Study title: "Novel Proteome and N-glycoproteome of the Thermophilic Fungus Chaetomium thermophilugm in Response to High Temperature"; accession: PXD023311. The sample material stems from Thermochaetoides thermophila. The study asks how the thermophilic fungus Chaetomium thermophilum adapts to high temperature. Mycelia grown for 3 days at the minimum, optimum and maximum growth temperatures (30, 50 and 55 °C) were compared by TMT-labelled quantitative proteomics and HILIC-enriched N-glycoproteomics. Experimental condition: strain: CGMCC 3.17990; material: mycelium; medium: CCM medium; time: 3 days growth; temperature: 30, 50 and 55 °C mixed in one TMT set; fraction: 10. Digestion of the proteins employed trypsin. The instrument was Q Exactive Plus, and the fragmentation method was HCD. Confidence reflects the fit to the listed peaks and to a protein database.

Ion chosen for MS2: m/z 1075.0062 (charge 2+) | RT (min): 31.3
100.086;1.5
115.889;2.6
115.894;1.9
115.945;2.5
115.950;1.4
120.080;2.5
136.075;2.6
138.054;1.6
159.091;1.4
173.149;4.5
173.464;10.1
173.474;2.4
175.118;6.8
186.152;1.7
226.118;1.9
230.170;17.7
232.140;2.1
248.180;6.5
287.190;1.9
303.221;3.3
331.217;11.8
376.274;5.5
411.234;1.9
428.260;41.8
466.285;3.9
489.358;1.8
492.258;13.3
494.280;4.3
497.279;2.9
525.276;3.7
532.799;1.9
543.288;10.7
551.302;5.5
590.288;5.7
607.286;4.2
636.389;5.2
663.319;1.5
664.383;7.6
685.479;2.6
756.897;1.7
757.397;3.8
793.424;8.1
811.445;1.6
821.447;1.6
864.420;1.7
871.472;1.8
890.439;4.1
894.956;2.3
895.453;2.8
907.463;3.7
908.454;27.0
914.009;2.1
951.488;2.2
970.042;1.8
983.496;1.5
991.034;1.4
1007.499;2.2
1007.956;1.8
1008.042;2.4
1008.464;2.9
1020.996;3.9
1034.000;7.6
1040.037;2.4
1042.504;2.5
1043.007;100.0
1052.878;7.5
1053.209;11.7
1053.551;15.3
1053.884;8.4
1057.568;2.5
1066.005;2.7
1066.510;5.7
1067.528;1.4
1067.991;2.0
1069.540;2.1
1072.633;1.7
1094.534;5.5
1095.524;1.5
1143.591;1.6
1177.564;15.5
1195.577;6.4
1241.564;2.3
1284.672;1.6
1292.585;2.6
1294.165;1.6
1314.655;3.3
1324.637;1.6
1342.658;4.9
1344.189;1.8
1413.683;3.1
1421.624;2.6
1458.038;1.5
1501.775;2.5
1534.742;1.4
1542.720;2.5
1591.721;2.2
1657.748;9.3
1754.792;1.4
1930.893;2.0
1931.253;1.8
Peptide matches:
1. (tmt)-TYGLEDWTFAEN(deam)GLM(ox)R 0.99
PTMs: a TMT 6/10/11-plex tag on the N-terminus, deamidation on N12 and oxidation on M15; Monoisotopic mass: 2148.0037 Da; Mass error: -2.7 ppm; Explained intensity: 64%; Precursor neutral mass: 2147.998 Da; Order not shown by the fragments: G13-M15
Fragment assignments:
y1	175.118
y4	492.258
y5	607.286
y10	1241.564
b1	331.217
b2	494.280
b3	551.302
b4	664.383
b5	793.424
b6	908.454
b7	1094.534
b8	1195.577
b9	1342.658
b10	1413.683
b11	1542.720
b12	1657.748
y4-CH4SO	428.260
y5-CH4SO	543.288
y11-CH4SO	1292.585
y12-CH4SO	1421.624
y15-CH4SO	1754.792
b6-H2O	890.439
b8-H2O	1177.564
b9-H2O	1324.637
a1	303.221
a2	466.285
a4	636.389
a9	1314.655
p-CH4SO²⁺	1043.007
p-H2O²⁺	1066.005
Imm-F	120.080
Imm-Y	136.075
Imm-W	159.091
intact tag	230.170
p-H2O²⁺ M+1	1066.510